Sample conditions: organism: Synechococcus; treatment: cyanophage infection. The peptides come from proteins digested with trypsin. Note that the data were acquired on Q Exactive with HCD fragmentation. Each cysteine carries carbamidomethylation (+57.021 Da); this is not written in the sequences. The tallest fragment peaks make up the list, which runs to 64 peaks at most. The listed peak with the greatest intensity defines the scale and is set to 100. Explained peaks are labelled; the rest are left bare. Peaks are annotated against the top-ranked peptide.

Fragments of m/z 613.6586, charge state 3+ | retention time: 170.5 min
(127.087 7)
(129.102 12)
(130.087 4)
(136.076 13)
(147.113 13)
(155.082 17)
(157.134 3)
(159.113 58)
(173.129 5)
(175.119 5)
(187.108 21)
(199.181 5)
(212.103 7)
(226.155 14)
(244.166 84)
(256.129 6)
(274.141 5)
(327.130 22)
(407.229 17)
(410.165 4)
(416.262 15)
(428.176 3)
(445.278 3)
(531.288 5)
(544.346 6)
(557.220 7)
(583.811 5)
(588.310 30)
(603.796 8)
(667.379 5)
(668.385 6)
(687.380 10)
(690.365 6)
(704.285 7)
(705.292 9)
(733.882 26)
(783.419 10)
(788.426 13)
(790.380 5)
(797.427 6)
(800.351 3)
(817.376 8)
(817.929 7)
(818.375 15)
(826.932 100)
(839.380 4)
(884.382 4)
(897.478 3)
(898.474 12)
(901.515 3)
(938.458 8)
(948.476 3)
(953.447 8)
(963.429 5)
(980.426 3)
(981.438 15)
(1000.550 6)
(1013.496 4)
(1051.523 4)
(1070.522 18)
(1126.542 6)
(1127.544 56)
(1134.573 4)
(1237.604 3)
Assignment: no reliable match